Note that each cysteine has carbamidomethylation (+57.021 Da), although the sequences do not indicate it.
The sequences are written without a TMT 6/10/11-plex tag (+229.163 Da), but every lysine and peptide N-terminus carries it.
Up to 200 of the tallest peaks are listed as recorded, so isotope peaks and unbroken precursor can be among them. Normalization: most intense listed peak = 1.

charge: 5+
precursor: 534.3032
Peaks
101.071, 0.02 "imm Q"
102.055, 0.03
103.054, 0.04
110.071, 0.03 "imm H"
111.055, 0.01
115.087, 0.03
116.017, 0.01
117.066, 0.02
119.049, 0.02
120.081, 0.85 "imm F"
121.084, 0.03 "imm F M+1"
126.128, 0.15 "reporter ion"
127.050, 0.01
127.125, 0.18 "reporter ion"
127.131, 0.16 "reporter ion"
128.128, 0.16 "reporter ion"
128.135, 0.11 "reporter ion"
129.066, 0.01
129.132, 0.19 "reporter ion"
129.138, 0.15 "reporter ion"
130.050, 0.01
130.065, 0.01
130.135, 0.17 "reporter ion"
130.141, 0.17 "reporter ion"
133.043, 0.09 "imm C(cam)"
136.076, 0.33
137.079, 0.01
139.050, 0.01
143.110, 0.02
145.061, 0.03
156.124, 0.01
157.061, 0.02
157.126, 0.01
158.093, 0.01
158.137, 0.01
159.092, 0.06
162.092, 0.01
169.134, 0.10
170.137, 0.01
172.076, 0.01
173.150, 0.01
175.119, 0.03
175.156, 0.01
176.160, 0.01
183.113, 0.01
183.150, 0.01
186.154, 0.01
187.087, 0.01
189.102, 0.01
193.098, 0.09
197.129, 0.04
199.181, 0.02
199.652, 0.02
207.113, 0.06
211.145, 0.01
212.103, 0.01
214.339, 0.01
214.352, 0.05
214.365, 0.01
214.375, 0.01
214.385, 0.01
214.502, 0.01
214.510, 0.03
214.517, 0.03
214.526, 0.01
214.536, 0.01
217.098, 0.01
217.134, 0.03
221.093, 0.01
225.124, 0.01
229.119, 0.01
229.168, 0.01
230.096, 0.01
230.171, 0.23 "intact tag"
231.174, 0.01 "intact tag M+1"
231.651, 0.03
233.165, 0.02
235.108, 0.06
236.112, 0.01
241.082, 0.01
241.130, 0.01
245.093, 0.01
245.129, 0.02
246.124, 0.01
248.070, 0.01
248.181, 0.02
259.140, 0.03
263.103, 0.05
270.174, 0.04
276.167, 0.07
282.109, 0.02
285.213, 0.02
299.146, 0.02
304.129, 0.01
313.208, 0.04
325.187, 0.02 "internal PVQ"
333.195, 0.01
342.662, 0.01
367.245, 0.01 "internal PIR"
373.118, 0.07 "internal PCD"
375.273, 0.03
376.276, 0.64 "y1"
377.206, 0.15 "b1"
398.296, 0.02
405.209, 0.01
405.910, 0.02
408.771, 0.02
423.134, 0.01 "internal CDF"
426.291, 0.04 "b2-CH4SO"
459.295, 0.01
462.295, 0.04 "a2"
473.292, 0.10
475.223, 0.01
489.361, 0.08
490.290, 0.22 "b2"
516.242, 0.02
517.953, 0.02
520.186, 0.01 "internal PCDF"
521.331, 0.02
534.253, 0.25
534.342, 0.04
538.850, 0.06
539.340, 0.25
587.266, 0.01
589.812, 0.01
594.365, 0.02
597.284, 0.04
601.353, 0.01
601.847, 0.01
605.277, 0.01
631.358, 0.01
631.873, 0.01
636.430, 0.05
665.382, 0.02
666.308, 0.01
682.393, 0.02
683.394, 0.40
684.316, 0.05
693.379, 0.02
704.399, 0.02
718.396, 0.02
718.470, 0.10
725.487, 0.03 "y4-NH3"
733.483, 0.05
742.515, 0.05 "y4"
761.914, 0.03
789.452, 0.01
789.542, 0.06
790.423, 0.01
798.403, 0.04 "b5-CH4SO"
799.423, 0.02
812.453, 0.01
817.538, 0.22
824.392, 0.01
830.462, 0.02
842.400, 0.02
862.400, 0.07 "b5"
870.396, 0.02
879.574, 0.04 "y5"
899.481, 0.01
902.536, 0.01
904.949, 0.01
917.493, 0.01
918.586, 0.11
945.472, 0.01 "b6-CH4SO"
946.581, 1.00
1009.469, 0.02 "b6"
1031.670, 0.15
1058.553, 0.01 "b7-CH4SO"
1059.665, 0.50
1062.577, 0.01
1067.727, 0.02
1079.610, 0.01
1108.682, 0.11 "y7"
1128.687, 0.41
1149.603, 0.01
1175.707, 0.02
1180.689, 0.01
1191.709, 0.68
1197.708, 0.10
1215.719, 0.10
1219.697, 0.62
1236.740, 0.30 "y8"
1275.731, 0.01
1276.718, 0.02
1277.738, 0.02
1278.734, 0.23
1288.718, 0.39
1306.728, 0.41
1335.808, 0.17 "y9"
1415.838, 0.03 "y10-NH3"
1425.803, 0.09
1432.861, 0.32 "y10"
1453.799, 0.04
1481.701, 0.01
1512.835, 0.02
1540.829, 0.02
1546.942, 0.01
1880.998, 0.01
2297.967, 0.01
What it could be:
  M[Oxidation]IPCDFLIPVQTQHPIRK | secure
Modifications: oxidation on M1; Formula: C115[13C]8H201N29[15N]2O30S2; Calculated monoisotopic mass: 2666.4806 Da; Error: -0.4 ppm; Cleavages seen: 11 of 17; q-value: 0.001; Protein: Glucose-6-phosphate isomerase (GPI, P06744)

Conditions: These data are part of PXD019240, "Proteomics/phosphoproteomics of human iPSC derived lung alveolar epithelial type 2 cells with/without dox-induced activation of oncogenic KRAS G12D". Organism(s): Homo sapiens. Experimental condition: strain: iPSC line with NKX2-1 GFP and SFTPC tdTomato reporters; material: iPSC-derived alveolar epithelial type 2 cells; genotype: doxycycline-inducible KRAS G12D in AAVS1; extract: whole proteome; tmt mix: doxycycline vs vehicle. Enzyme: trypsin. The measurements were made on Q Exactive HF-X. These are deconvoluted peaks, so an ion of higher charge, the precursor included, can appear at its 1+ m/z.